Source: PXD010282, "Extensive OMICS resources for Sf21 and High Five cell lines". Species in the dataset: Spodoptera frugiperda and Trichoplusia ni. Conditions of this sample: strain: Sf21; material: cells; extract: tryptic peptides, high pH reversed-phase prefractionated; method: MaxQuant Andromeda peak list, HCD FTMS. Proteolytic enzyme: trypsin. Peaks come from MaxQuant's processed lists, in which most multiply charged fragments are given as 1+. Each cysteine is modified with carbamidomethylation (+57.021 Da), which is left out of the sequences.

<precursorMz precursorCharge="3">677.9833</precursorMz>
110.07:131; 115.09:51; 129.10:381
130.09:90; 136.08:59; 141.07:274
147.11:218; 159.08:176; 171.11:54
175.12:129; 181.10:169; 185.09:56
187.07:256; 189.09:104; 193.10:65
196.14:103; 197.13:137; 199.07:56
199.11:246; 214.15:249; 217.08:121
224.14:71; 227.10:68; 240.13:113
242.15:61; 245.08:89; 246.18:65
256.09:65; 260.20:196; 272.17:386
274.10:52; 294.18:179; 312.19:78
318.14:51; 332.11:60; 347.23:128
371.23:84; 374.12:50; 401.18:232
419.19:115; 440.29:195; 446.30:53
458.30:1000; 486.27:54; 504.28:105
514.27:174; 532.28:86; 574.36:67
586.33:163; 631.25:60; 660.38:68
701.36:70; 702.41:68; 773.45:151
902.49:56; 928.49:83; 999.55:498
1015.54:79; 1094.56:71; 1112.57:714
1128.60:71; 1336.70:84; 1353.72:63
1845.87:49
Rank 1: ADSEDEEKEPEAQQVTVK (secure, 99%)
Chemical formula: C83H134N22O37 | Monoisotopic mass: 2030.9280 Da | Precursor mass error: +0.0 ppm | Share of listed intensity explained: 27% | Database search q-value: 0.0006 | Protein's organism: Spodoptera frugiperda | Residues whose order the peaks leave open: A1-D2, E4-K8, A12-Q13
Peak labels: 129.10 [y1-H2O] | 130.09 [y1-NH3] | 147.11 [y1] | 159.08 [a2] | 187.07 [b2] | 246.18 [y2] | 256.09 [b3-H2O] | 274.10 [b3] | 332.11 [int. DSE] | 347.23 [y3] | 374.12 [int. EDE] | 446.30 [y4] | 574.36 [y5] | 773.45 [y7] | 902.49 [y8] | 999.55 [y9] | 1128.60 [y10] | 1845.87 [y16]